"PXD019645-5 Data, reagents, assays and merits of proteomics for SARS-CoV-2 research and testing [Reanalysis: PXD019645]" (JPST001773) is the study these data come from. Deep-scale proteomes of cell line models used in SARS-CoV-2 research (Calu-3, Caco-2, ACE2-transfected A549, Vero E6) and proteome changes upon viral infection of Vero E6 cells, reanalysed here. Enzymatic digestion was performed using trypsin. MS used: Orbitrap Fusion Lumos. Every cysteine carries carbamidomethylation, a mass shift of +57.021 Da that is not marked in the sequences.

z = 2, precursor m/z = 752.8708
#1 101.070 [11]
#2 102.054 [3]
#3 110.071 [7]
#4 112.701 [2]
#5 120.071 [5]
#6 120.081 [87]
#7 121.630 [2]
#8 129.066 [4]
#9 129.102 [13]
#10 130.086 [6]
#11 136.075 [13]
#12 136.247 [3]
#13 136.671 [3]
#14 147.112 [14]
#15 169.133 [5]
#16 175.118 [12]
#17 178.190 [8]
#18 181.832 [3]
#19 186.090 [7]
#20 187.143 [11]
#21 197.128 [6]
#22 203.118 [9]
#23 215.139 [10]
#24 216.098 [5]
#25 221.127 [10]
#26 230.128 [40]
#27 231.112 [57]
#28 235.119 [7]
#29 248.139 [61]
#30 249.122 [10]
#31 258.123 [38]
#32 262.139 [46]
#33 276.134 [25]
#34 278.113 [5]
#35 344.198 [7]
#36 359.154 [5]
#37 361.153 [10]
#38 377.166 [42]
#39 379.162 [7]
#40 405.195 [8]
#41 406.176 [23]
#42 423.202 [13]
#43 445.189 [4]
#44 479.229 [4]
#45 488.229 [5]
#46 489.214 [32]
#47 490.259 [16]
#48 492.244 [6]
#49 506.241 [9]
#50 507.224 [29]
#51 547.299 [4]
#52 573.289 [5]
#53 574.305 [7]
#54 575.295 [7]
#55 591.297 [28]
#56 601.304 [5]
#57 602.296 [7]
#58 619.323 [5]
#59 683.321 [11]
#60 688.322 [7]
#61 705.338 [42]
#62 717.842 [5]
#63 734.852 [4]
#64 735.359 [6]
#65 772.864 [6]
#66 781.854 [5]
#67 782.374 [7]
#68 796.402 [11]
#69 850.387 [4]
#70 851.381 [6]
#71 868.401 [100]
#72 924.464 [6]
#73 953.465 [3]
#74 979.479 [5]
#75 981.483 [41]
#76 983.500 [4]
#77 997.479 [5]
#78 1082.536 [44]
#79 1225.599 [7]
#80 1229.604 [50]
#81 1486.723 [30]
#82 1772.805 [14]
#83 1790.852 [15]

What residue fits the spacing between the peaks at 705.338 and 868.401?
Subtraction gives 163.063, which matches the residue mass of tyrosine (Y) (163.063).

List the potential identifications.
QFFTLYNTLDDK - 99%

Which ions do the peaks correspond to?
868.401: y7
120.081: immonium F
248.139: a2
231.112: int FT-H2O
1229.604: y10
262.139: y2
1082.536: y9
377.166: y3
705.338: y6
981.483: y8
258.123: b2-H2O
507.224: b4-NH3
591.297: y5
276.134: b2
406.176: b3-NH3
147.112: y1
423.202: b3
136.075: immonium Y
129.102: y1-H2O
101.070: a1
187.143: int TL-CO
221.127: int FT-CO
249.122: int FT
215.139: int TL
506.241: b4-H2O
405.195: b3-H2O
379.162: int YNT
851.381: y7-NH3
197.128: int TL-H2O
130.086: y1-NH3
492.244: int TLYN
359.154: y3-H2O
216.098: int NT
619.323: b5-H2O
573.289: y5-H2O
278.113: int YN
997.479: b8-H2O
445.189: int TLDD
850.387: y7-H2O

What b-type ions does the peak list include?
b2 and b3.

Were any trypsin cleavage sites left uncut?
No site was missed.